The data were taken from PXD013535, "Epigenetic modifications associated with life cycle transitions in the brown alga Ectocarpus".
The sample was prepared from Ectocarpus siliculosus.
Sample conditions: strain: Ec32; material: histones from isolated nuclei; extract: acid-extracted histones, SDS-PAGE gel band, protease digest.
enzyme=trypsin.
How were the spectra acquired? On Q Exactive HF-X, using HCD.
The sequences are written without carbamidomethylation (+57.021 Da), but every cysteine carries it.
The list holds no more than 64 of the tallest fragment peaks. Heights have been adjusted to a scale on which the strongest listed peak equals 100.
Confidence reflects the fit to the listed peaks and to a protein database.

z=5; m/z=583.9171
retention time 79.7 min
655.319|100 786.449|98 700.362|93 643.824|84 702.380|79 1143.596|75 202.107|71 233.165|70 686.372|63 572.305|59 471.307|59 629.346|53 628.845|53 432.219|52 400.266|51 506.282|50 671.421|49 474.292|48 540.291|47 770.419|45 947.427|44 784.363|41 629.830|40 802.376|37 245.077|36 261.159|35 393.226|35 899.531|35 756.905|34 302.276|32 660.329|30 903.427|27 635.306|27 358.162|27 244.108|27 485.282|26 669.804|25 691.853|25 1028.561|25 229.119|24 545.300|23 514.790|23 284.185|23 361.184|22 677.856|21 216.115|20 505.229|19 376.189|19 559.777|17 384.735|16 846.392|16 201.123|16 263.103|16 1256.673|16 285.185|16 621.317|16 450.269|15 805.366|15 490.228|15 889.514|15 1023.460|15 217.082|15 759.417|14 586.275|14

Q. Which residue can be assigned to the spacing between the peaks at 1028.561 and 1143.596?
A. The gap comes to 115.035. The residue that fits is aspartate (D), residue mass 115.027.

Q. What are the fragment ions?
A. y3 = 400.266; y4 = 471.307; y6 = 671.421; y7 = 786.449; y8 = 899.531; y8++ = 450.269; y9 = 1028.561; y9++ = 514.790; y10 = 1143.596; y10++ = 572.305; y11 = 1256.673; y11++ = 628.845; y12++ = 702.380; y13+++ = 506.282; b7 = 805.366; b10++ = 559.777; b12++ = 643.824; b13++ = 700.362; b14++ = 756.905; y5-NH3++ = 284.185; b12-NH3++ = 635.306; b13-NH3++ = 691.853; internal SI = 201.123; internal DE-CO = 217.082; internal ID = 229.119; internal IF-CO = 233.165; internal DE = 245.077; internal IF = 261.159; internal IDE = 358.162; internal FID = 376.189; internal FIDE = 505.229; y11++ iso1 = 629.346

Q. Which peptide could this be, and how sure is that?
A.
  KAFEEAEKNAPAIIFIDEIDSIAPKR [very strong]

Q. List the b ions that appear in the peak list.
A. b7, b10, b12, b13 and b14.